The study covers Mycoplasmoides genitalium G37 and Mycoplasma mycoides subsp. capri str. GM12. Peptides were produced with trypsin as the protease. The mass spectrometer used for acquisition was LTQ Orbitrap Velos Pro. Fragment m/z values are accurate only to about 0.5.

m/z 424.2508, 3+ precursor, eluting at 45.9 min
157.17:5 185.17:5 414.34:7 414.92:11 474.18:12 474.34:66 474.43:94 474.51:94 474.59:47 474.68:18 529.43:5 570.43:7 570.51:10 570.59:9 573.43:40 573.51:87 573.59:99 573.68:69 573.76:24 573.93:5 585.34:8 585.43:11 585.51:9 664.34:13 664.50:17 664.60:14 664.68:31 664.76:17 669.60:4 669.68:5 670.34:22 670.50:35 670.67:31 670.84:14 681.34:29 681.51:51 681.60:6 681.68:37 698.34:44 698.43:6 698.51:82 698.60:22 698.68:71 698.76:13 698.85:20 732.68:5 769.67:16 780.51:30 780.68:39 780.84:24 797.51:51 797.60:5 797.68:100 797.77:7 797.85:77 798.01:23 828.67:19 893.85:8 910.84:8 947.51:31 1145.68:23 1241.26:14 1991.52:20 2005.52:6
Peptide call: VKENNLVIVDK
Confidence: probable
Also possible: none
PTMs: none | Calculated monoisotopic mass: 1269.7293 Da | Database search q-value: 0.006 | Protein match: Large ribosomal subunit protein uL4 (rplD, P61065) | Precursor neutral mass: 1269.731 Da
Assigned peaks: y_4 at 474.43, y_5 at 573.59, b_5 at 585.43, y_6-17 at 669.68, b_6-17 at 681.60, b_6 at 698.51, b_7 at 797.68, b_8 at 910.84